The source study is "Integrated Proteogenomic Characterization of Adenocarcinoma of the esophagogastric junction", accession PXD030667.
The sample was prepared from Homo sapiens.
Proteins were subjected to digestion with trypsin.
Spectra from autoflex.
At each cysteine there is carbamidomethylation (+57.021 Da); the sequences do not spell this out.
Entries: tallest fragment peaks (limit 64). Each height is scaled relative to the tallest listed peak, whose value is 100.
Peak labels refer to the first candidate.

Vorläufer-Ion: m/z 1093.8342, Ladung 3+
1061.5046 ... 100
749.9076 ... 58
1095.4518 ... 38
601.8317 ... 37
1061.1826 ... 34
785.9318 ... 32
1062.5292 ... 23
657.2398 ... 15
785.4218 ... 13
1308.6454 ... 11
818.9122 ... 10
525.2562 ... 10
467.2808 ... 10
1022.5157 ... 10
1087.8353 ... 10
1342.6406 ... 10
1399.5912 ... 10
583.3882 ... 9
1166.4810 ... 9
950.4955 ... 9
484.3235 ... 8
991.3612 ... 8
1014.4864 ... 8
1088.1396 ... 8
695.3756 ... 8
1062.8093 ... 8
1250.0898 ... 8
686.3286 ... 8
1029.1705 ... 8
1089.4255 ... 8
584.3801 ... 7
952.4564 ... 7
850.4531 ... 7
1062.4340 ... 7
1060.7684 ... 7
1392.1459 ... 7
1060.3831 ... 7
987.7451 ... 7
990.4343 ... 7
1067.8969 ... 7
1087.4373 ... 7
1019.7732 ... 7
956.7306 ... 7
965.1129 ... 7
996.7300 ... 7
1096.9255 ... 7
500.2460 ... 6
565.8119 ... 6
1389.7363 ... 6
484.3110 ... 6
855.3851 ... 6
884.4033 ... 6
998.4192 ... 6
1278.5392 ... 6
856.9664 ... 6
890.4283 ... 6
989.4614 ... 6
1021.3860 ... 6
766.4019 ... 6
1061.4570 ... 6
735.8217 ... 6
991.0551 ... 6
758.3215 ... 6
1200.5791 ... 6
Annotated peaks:
ion	m/z
y14^2	749.9076
y11^2	601.8317
prec-H3PO4^3	1061.1826
y15^2	785.4218
y8^2	467.2808
prec-H2O^3	1087.8353
y5	583.3882
y4	484.3235
b11	952.4564
y23-H3PO4^2	1200.5791
Peptide candidates:
- VASGPSPGEGIS[Phospho]PQS[Phospho]AQAPQAPGDNHVVPVLR [35%]
- VASGPS[Phospho]PGEGIS[Phospho]PQSAQAPQAPGDNHVVPVLR [30%]
- VASGPS[Phospho]PGEGISPQS[Phospho]AQAPQAPGDNHVVPVLR [5%]
- VAS[Phospho]GPSPGEGIS[Phospho]PQSAQAPQAPGDNHVVPVLR [5%]
Same sequence; the site is what is uncertain.
Organism: Homo sapiens
Neutral mass: 3278.481 Da